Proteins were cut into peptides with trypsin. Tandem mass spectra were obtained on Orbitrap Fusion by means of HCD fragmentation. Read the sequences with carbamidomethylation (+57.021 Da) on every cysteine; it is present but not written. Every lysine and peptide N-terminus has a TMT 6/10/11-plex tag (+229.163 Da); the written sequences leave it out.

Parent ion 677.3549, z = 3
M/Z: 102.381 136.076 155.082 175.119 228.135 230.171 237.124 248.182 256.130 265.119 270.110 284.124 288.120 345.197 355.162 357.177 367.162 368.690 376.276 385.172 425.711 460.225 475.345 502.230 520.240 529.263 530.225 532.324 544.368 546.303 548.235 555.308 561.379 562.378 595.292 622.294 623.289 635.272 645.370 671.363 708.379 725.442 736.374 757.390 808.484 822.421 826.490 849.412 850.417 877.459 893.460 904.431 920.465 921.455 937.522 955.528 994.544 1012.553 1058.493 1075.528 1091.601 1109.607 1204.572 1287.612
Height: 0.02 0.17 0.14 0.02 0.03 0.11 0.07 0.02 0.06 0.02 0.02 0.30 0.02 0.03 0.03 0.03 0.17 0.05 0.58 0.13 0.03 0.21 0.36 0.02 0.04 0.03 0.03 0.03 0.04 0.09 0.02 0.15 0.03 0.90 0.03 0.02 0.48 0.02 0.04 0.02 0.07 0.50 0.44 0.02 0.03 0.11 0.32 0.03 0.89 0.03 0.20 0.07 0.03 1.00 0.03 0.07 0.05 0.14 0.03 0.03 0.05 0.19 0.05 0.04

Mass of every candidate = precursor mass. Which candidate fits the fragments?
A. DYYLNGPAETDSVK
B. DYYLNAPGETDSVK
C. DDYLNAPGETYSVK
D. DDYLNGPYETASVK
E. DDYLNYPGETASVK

Option C, DDYLNAPGETYSVK.

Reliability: 99%
Interpreted peaks:
136.076,imm(Y)
155.082,int. PG
228.135,int. LN
230.171,cleaved tag
237.124,int. TY-CO
265.119,int. TY
270.110,int. GET-H2O
284.124,int. PGE
288.120,int. GET
345.197,b1
355.162,int. APGE
376.276,y1
385.172,int. PGET
460.225,b2
475.345,y2
544.368,y3-H2O
546.303,y8-H2O(2+)
548.235,int. PGETY
555.308,y8(2+)
562.378,y3
595.292,a3
623.289,b3
635.272,int. PGETYS
708.379,a4
725.442,y4
736.374,b4
808.484,y5-H2O
822.421,a5
826.490,y5
850.417,b5
893.460,a6
904.431,b6-NH3
921.455,b6
937.522,y6-H2O
955.528,y6
994.544,y7-H2O
1012.553,y7
1058.493,b8-NH3
1075.528,b8
1091.601,y8-H2O
1109.607,y8
1204.572,b9
1287.612,b10-H2O